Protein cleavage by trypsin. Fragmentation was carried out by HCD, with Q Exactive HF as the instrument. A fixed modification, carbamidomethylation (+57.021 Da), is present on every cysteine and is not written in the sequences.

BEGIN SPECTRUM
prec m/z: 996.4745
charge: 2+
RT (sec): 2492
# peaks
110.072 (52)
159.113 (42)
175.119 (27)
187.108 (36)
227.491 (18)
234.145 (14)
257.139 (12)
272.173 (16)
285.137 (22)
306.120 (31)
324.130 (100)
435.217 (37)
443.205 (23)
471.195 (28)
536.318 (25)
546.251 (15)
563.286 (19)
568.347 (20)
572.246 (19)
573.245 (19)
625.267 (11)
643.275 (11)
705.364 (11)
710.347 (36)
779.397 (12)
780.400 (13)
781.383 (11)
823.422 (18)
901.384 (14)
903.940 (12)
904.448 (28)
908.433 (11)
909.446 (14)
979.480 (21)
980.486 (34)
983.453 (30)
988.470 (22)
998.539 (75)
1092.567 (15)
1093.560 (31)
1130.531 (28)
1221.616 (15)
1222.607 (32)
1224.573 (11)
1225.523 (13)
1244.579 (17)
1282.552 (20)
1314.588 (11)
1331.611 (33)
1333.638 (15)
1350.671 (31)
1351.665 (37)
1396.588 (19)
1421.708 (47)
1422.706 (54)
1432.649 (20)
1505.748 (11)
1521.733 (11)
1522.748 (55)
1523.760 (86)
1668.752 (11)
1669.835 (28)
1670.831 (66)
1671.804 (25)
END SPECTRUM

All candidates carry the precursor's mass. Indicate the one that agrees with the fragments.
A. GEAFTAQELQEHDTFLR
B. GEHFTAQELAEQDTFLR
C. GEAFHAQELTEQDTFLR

Option B, GEHFTAQELAEQDTFLR. Count of matched b and y ions: 2 for A, 12 for B and 5 for C.

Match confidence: 99%
Peaks accounted for:
m/z 110.072: imm(H)
m/z 175.119: y1
m/z 306.120: b3-H2O
m/z 324.130: b3
m/z 443.205: a4
m/z 471.195: b4
m/z 536.318: y4
m/z 572.246: b5
m/z 625.267: b6-H2O
m/z 643.275: b6
m/z 779.397: y6
m/z 908.433: y7
m/z 979.480: y8
m/z 1092.567: y9
m/z 1221.616: y10
m/z 1521.733: y13